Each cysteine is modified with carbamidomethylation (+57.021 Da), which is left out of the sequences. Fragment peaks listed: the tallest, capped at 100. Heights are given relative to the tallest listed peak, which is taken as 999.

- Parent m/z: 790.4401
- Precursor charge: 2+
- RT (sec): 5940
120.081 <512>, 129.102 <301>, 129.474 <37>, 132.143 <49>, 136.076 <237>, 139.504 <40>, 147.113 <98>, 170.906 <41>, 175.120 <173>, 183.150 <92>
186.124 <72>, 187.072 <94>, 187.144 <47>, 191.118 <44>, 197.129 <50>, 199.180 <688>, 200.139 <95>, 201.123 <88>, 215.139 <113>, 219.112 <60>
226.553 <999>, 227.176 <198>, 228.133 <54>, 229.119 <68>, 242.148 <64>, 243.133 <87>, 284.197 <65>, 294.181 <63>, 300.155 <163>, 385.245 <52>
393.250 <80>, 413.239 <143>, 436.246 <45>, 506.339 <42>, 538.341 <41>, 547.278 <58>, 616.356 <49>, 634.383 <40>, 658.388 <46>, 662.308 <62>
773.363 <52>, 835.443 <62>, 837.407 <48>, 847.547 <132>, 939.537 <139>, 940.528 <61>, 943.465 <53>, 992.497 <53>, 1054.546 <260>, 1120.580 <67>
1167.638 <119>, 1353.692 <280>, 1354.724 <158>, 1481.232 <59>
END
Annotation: 147.113: y1 +K, 294.181: y2 +F, 393.250: y3 +V, 506.339: y4 +I, 634.383: y5 +Q, 939.537: y8 +SAF, 1054.546: y9 +D, 1167.638: y10 +I, 1353.692: y12 +GE, 227.176: b2 +LI, 284.197: b3 +G, 413.239: b4 +E, 129.102: y1-H2O, 199.180: a2, 385.245: a4, 300.155: int. IGE, 120.081: F immonium
Candidates, best first:
1. LIGEIDSAFQIVFK (99%)
Modifications: none
Elemental formula: C75H118N16O21
Error: -0.1 ppm
Intensity explained: 47%
Precursor neutral mass: 1578.866 Da
Residues whose order the peaks leave open: S7-F9

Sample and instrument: The sample is from Fervidobacterium changbaicum. Sample conditions: strain: CBS-1; genome: CP026721. Protease for the digest: trypsin. Spectra were acquired on Orbitrap Exploris 480.